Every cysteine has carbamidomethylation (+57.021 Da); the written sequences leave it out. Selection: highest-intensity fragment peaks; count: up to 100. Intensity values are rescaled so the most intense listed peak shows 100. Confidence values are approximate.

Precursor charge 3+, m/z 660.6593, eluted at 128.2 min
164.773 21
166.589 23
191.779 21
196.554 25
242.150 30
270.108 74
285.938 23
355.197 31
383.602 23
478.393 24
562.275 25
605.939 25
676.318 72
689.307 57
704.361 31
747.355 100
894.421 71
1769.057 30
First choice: LQFTDVPGDIFANQCVR (confidence 0.90)
Monoisotopic mass: 1978.9571 Da
Backbone bonds with an ion: 6 of 16
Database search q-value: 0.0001
From protein: Glucose-6-phosphate 1-dehydrogenase (G6PD, A0A671W2T6)
Order not fixed by the main ion series: L1-Q2, F3-V6, P7-I10, Q14-R17
Assignments: 562.275 [y4] | 676.318 [y5] | 747.355 [y6] | 894.421 [y7] | 242.150 [b2] | 704.361 [b6] | 270.108 [int(PGD)]

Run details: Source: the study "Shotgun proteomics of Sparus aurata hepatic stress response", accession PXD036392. Sample origin: Sparus aurata. Experimental condition: material: liver; trial: net handling; time: 45 days. Proteolysis was carried out with trypsin. Measured on Q Exactive.